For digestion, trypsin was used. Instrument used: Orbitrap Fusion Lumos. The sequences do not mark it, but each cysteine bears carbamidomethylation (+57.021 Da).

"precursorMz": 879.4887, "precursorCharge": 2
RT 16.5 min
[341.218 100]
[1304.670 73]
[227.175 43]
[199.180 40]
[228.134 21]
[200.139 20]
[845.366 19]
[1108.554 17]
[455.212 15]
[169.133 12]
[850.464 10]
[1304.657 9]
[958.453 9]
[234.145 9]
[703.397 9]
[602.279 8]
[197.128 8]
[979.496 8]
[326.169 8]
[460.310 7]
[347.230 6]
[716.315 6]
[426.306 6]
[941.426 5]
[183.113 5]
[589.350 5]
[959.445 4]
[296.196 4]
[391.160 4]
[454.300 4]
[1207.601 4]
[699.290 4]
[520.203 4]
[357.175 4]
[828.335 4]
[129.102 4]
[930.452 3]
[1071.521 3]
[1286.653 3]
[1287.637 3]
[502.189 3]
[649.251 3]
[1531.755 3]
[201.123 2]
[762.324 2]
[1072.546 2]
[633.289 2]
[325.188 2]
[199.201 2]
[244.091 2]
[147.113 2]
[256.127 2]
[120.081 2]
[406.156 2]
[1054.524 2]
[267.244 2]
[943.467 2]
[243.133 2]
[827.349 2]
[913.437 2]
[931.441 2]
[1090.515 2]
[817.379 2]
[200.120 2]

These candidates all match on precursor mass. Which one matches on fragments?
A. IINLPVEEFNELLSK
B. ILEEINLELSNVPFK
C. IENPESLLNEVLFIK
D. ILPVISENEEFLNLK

A, which is IINLPVEEFNELLSK. Ion types: b and y; matched: 14 for A, 2 for B, 3 for C and 2 for D.

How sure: 99%
Fragment ions:
341.218	b3
1304.670	y11
227.175	b2
199.180	a2
228.134	internal-IN
200.139	internal-IN-CO
1108.554	y9
455.212	internal-PVEE
169.133	internal-PV-CO
850.464	y7
234.145	y2
703.397	y6
602.279	internal-PVEEF
197.128	internal-PV
979.496	y8
326.169	internal-PVE
460.310	y4
347.230	y3
426.306	a4
183.113	internal-LS-H2O
589.350	y5
391.160	internal-EFN
454.300	b4
1207.601	y10
520.203	internal-EEFN
357.175	internal-NEL
129.102	y1-H2O
1286.653	y11-H2O
1287.637	y11-NH3
201.123	internal-LS
325.188	internal-NLP
244.091	internal-NE
147.113	y1
120.081	F immonium
243.133	internal-EL